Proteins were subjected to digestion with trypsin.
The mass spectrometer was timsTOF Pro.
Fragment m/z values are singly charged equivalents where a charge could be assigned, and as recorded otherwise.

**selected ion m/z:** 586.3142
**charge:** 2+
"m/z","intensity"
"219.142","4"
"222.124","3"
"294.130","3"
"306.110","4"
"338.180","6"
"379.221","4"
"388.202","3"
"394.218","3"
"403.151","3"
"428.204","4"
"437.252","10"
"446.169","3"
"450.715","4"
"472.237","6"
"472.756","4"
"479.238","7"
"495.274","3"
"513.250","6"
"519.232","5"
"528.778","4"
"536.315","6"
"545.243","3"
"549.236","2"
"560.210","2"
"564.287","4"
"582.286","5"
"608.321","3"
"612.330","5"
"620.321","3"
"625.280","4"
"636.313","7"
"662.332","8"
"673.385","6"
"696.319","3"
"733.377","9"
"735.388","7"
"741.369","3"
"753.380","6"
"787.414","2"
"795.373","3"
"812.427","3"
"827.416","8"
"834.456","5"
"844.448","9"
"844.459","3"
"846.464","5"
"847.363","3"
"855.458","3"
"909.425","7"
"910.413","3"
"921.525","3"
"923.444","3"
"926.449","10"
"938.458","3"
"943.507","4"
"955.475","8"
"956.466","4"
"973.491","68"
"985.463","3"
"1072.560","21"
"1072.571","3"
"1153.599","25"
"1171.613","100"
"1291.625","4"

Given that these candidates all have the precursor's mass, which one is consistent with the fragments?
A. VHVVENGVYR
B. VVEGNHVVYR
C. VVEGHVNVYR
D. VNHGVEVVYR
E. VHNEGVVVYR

Answer: B, VVEGNHVVYR. Series b and y, matched ions: 6 for A, 12 for B, 9 for C, 7 for D and 7 for E.

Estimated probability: 0.99
What each peak is:
* 338.180 = y2
* 394.218 = y6²⁺
* 437.252 = y3
* 536.315 = y4
* 608.321 = a6
* 636.313 = b6
* 673.385 = y5
* 735.388 = b7
* 787.414 = y6
* 827.416 = y7-NH3
* 834.456 = b8
* 844.448 = y7
* 955.475 = y8-H2O
* 956.466 = y8-NH3
* 973.491 = y8
* 1072.560 = y9